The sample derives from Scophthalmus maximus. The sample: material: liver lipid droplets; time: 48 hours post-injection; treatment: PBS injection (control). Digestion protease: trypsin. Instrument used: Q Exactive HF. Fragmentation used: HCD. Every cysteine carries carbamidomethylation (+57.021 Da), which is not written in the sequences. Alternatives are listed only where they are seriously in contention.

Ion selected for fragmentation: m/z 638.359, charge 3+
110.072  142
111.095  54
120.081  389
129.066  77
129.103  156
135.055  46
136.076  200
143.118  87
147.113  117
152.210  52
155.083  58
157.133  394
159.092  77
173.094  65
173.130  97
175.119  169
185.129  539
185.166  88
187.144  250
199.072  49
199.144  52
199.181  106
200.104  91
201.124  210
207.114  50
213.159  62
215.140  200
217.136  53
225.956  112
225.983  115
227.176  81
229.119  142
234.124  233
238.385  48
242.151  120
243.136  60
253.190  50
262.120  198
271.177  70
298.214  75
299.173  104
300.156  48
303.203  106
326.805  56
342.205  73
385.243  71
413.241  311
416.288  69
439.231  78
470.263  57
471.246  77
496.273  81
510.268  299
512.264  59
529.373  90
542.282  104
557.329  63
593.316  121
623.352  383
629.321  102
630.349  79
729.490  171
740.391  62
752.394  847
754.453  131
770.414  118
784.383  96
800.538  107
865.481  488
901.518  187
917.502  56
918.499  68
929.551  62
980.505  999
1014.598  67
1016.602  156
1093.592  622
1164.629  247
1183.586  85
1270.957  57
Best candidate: AGAVIQEDISEASLIIGVK (90%)
PTMs: none
Backbone bonds with an ion: 10 of 18
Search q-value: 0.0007
Neutral mass: 1912.055 Da
Residues whose order the peaks leave open: A1-G2, I5-D8, S10-A12, S13-L14, G17-V18
Labelled peaks:
ion	m/z
y_7	729.49
y_1-18	129.10
y_10	1016.60
y_1	147.11
y_3	303.20
b_4	299.17
b_8	784.38
b_3	200.10
y_5	529.37
b_2	129.07
a_4	271.18
y_4	416.29
Likely also present: LALDLEIATYR (2+, m/z 639.36): y_1 175.12, b_2 185.13, b_3 298.21, b_4 413.24, y_3 439.23, y_4 510.27, y_5 623.35, y_6 752.39, y_7 865.48, y_8 980.51, y_9 1093.59, y_10 1164.63